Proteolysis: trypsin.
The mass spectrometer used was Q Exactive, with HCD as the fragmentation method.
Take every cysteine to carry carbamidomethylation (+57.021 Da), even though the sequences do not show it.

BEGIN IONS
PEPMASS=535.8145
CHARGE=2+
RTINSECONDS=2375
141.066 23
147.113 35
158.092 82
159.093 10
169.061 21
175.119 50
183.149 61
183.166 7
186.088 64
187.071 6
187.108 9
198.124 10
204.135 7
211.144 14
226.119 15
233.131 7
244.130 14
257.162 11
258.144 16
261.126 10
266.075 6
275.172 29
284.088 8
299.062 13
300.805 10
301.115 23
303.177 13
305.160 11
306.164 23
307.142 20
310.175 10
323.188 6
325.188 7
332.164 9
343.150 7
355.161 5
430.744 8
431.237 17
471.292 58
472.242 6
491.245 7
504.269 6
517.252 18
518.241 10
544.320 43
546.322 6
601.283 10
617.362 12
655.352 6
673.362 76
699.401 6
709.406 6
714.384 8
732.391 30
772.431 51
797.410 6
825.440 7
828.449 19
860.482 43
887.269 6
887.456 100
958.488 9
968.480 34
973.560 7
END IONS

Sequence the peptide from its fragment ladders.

The precursor at m/z 535.8145 with charge 2+ has a neutral mass of 1069.614 Da.

From the C-terminus, the y series, with water plus one proton (19.018) as its origin:
y1 147.113: +128.095 = K
y ion 546.322: +399.209 = a gap, left open
y ion 617.362: +71.040 = A
y ion 732.391: +115.029 = D
y ion 860.482: +128.091 = K
y ion 973.560: +113.078 = L/I
From: last y ion; to: whole peptide (MH+); difference: 97.06 = P

b series | from N-terminus | start H+ (1.007):
b2 211.144: +210.137 = a gap that fits L/I + P (order open)
b ion 825.440: +614.296 = a gap, left open
(MH+ - H2O) less the final b ion: 227.17 = a gap that fits K + V (order open)

The complement of y 546.322 lies 300.13 from b 825.440: a gap that fits H + Y, or N + W (order open)
The complement of y 147.113 lies 99.08 from b 825.440: V

These steps get as far as PLKDA[gap 300.13]VK, leaving the gaps open. I and L are not distinguished.

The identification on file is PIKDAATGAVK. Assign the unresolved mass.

300.13 Da is ATGA, whose residues add up to 300.143.
The whole peptide comes to 1069.613 Da, against 1069.614 measured.

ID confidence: 99%
Marked peaks:
- y1, 147.113
- a2, 183.149
- b2, 211.144
- y9^2+, 430.744
- y6, 546.322
- y7, 617.362
- y8-H2O, 714.384
- y8, 732.391
- b9, 825.440
- y9, 860.482
- y10, 973.560